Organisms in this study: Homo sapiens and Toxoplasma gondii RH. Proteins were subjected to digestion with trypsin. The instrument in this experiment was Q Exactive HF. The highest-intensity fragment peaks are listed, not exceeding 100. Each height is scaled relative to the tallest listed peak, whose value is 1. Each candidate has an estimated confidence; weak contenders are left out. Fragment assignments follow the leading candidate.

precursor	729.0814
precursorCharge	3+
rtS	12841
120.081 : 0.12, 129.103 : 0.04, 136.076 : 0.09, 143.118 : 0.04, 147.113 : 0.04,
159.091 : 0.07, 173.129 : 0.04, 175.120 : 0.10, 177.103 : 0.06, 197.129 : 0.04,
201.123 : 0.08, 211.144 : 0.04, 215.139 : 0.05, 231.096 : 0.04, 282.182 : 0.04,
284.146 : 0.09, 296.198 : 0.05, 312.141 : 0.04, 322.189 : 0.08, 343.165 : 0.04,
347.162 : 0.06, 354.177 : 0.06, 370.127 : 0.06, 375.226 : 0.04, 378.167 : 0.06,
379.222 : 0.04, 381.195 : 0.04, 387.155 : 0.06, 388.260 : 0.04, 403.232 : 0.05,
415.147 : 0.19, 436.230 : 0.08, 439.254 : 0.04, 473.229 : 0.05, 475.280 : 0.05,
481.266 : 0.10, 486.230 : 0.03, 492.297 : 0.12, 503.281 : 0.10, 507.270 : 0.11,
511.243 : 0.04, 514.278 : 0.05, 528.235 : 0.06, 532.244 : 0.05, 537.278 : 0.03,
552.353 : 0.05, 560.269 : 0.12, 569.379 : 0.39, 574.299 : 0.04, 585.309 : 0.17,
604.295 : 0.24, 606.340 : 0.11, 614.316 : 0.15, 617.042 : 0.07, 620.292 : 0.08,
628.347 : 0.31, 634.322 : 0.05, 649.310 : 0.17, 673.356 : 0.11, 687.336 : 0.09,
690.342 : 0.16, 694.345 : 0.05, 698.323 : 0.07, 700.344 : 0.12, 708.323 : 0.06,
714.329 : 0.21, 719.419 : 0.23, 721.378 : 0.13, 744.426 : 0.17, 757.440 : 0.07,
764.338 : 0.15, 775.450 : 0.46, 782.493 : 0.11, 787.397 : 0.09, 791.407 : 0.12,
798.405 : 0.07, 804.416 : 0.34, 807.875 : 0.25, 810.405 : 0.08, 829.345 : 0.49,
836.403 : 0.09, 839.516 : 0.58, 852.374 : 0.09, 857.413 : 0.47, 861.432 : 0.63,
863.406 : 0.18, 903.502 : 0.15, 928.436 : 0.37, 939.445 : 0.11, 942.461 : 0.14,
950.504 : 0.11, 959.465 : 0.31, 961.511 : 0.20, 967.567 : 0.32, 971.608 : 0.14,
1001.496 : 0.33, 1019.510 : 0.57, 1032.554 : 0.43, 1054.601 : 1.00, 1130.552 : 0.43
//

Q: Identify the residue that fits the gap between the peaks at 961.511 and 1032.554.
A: Observed difference: 71.043. Matching residue: alanine (A). Residue mass: 71.037.

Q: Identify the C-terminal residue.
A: R = arginine.

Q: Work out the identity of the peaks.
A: 175.12 = y1 +R; 569.38 = y5; 782.49 = y7 +NV; 839.52 = y8 +G; 967.57 = y9 +Q; 1054.60 = y10 +S; 492.30 = b4; 775.45 = b7 +PSV; 961.51 = b8 +W; 481.27 = b8(2+); 1032.55 = b9 +A; 552.35 = y5-17; 757.44 = b7-18; 379.22 = b7-18(2+); 282.18 = internal PAL; 159.09 = imm. W

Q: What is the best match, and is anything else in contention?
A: HLLQPSVWAVSQGNVPALIR
Chance of being right: 0.99
Likely interfering peptide: ITVTEFIETEGTGSLNDVEK/3 at m/z 728.03, with 147.11 = y1; 215.14 = b2; 375.23 = y3; 604.30 = y5; 804.42 = y7; 861.43 = y8; 1019.51 = y10